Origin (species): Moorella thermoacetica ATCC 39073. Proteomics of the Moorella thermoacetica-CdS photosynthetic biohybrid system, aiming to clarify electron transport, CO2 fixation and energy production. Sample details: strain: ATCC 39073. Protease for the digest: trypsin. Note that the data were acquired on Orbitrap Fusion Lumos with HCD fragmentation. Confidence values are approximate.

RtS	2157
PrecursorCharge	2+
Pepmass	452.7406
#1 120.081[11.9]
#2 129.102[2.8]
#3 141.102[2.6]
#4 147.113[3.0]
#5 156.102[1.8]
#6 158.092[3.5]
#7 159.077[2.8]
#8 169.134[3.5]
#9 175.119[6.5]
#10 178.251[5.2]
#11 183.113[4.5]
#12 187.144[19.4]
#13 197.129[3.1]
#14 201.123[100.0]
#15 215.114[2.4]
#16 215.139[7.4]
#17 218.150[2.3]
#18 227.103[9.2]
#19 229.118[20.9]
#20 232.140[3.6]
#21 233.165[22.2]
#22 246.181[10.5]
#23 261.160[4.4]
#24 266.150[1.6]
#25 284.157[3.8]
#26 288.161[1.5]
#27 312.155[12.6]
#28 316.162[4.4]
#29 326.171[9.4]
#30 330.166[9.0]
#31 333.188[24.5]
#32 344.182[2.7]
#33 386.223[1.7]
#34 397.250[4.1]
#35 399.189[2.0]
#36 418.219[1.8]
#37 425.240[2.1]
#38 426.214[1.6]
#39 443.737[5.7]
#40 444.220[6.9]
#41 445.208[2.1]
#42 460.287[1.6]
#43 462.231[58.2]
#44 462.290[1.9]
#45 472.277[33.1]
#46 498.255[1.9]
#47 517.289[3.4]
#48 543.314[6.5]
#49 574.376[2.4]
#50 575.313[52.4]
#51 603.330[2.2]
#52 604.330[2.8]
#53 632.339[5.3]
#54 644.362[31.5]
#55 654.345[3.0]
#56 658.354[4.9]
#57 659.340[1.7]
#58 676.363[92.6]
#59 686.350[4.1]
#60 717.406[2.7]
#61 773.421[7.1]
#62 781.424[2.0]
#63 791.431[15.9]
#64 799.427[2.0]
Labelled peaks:
m/z 158.092: y(1)-NH3+
m/z 159.077: internal TG
m/z 175.119: y(1)+
m/z 187.144: internal LT-CO
m/z 197.129: internal LT-H2O
m/z 201.123: a(2)+
m/z 215.114: y(2)-NH3+
m/z 215.139: internal LT
m/z 229.118: b(2)+
m/z 232.140: y(2)+
m/z 288.161: y(5)++
m/z 312.155: b(3)-H2O+
m/z 316.162: y(3)-NH3+
m/z 326.171: internal TLE-H2O
m/z 330.166: b(3)+
m/z 333.188: y(3)+
m/z 344.182: internal TLE
m/z 386.223: y(7)-H2O++
m/z 425.240: b(4)-H2O+
m/z 443.737: prec-H2O++
m/z 444.220: y(4)-H2O+
m/z 445.208: y(4)-NH3+
m/z 462.231: y(4)+
m/z 575.313: y(5)+
m/z 658.354: y(6)-H2O+
m/z 659.340: y(6)-NH3+
m/z 676.363: y(6)+
Best candidate: DLTLETGR
P(correct): 99%
Lower-ranked matches: none
PTMs: none
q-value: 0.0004
Residues the ladder does not order: D1-L2
Probable second peptide in the scan: IFTAPEVK, 2+, precursor 452.76. Ions: y(1)+ 147.113, y(2)+ 246.181, b(2)+ 261.160, y(4)+ 472.277, y(5)+ 543.314, y(6)+ 644.362, y(7)+ 791.431